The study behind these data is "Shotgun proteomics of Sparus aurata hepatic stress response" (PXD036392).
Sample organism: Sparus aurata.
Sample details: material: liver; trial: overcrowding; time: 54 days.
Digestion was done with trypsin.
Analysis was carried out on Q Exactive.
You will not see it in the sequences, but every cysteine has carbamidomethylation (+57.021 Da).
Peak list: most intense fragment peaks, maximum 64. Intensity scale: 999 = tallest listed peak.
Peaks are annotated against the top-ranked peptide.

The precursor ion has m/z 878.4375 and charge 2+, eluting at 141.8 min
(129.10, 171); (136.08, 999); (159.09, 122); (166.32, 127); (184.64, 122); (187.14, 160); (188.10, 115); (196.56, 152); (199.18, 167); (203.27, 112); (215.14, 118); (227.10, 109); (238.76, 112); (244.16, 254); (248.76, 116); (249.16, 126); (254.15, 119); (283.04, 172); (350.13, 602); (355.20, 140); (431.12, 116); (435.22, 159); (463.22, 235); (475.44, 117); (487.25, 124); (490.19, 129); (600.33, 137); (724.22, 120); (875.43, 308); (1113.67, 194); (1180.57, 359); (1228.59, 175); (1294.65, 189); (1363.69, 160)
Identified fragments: 244.16 [y2]; 487.25 [y4]; 600.33 [y5]; 875.43 [y8]; 1180.57 [y11]; 350.13 [b3]; 463.22 [b4]; 129.10 [y1-18]; 355.20 [y3-18]; 435.22 [a4]; 227.10 [int EP]; 136.08 [Imm-Y]
Best match: ADYIISAFGSMLNEPK
P(correct): 0.90
Mods: none
Formula: C79H122N18O25S
Monoisotopic mass: 1754.8549 Da
Share of listed intensity explained: 54%
Bond coverage: 7 of 15
Source protein: Dihydropyrimidine dehydrogenase [NADP(+)] (DPYD, A0A671UTQ1)
Organism: Sparus aurata
Observed mass: 1754.860 Da
Residues whose order the peaks leave open: A1-Y3, S6-F8, G9-M11, N13-E14, P15-K16